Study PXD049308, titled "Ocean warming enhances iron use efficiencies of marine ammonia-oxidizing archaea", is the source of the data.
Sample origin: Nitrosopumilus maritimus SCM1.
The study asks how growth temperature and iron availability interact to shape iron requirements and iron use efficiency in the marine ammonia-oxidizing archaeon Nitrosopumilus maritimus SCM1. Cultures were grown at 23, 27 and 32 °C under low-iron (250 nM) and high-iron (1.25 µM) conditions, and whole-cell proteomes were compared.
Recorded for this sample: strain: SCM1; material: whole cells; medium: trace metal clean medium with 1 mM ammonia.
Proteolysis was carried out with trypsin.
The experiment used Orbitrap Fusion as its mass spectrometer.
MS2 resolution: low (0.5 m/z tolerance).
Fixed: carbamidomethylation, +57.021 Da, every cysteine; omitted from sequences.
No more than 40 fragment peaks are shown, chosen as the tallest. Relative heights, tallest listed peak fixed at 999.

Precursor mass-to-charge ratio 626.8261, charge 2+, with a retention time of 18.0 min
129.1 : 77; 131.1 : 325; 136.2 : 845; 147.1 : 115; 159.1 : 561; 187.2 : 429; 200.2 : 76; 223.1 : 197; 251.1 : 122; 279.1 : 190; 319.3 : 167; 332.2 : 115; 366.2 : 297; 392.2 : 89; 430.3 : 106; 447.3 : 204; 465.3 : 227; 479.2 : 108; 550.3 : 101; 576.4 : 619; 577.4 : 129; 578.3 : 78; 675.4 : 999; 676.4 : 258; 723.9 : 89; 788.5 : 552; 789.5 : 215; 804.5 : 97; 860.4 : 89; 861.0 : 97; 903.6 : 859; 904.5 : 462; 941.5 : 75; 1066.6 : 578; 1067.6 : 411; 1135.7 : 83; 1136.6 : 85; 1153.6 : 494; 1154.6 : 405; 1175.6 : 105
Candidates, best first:
- VSYDIVEQTAK, probability 99%
Formula: C55H89N13O20 | Error: +2.4 ppm | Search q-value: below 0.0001 | Protein match: pyridoxal 5'-phosphate synthase (glutamine hydrolyzing) (Nmar_1479, A9A4S1) | Protein positions: 217-227 | Species: Nitrosopumilus maritimus | Measured neutral mass: 1251.638 Da
Annotated peaks:
m/z 147.1: y1
m/z 319.3: y3
m/z 447.3: y4
m/z 576.4: y5
m/z 675.4: y6
m/z 788.5: y7
m/z 903.6: y8
m/z 1066.6: y9
m/z 1153.6: y10
m/z 187.2: b2
m/z 465.3: b4
m/z 578.3: b5
m/z 129.1: y1-H2O
m/z 200.2: y2-H2O
m/z 430.3: y4-NH3
m/z 1135.7: y10-H2O
m/z 1136.6: y10-NH3
m/z 332.2: b3-H2O
m/z 159.1: a2
m/z 136.2: Imm-Y
m/z 676.4: y6 isotope
m/z 789.5: y7 isotope
m/z 904.5: y8 isotope
m/z 1067.6: y9 isotope
m/z 1154.6: y10 isotope